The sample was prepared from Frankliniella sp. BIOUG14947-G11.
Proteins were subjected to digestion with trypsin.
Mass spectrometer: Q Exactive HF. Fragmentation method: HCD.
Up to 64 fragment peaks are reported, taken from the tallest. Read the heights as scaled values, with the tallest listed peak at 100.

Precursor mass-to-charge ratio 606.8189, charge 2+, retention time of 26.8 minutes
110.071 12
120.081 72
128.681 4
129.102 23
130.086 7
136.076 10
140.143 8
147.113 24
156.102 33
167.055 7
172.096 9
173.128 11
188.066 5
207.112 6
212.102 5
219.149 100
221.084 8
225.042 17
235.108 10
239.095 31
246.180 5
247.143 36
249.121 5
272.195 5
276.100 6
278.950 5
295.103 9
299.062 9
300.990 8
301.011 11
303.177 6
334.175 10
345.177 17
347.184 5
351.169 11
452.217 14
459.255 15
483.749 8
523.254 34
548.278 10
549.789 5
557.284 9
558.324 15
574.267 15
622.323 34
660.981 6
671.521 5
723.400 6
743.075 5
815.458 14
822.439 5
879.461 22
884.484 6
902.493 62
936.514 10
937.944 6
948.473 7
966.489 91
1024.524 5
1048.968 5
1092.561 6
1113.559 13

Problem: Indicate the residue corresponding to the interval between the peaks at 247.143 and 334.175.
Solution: Between the peaks lies a gap of 87.032, matching serine (S), for which the residue mass is 87.032.

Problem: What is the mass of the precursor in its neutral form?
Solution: 1211.623 Da; that is (m/z − 1.00728) times 2.

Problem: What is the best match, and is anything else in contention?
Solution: VFSGK[Lactyl]VATGM[Oxidation]K
Confidence in the match: 0.90

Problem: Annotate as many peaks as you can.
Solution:
147.113 → y1
351.169 → y3
452.217 → y4
523.254 → y5
622.323 → y6
822.439 → y7
879.461 → y8
966.489 → y9
483.749 → y9 2+
1113.559 → y10
557.284 → y10 2+
247.143 → b2
334.175 → b3
129.102 → y1-H2O
130.086 → y1-NH3
459.255 → y5-CH4SO
558.324 → y6-CH4SO
815.458 → y8-CH4SO
902.493 → y9-CH4SO
948.473 → y9-H2O
548.278 → y10-H2O 2+
219.149 → a2
207.112 → internal FS-CO
235.108 → internal FS
345.177 → internal SGK[Lactyl]
120.081 → imm. F

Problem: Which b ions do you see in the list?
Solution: b2 and b3.

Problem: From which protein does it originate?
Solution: Translation elongation factor 2 (LOC113213389, A0A6J1T4J1, Frankliniella occidentalis), residues 402 to 412.

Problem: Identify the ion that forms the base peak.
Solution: m/z 219.149: a2, the first 2 residues (VF), charge 1+, minus CO.